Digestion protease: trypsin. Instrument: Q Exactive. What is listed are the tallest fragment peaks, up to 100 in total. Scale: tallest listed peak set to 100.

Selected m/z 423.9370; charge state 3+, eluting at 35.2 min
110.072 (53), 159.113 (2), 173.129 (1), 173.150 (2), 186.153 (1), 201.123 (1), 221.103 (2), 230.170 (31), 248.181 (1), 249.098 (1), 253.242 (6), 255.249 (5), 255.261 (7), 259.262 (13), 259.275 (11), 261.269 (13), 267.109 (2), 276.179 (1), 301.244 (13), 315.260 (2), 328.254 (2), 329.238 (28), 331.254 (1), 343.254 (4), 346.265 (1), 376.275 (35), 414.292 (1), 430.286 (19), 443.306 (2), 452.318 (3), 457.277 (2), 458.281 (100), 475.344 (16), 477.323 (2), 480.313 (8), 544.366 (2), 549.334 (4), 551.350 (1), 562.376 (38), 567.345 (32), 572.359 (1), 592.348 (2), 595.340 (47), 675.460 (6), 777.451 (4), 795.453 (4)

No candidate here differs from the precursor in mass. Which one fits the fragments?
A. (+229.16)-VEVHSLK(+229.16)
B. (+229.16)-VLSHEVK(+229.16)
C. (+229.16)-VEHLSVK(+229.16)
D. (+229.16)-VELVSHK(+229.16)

The answer is C.

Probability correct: 0.99
Annotation:
ion	m/z
imm H	110.072
internal-LS-CO	173.129
internal-LS	201.123
cleaved tag	230.170
internal-EH-H2O	249.098
internal-EH	267.109
a1	301.244
b1	329.238
y1	376.275
a2	430.286
b2	458.281
y2	475.344
y3-H2O	544.366
y3	562.376
a3	567.345
b3	595.340
y4	675.460
b5-H2O	777.451
b5	795.453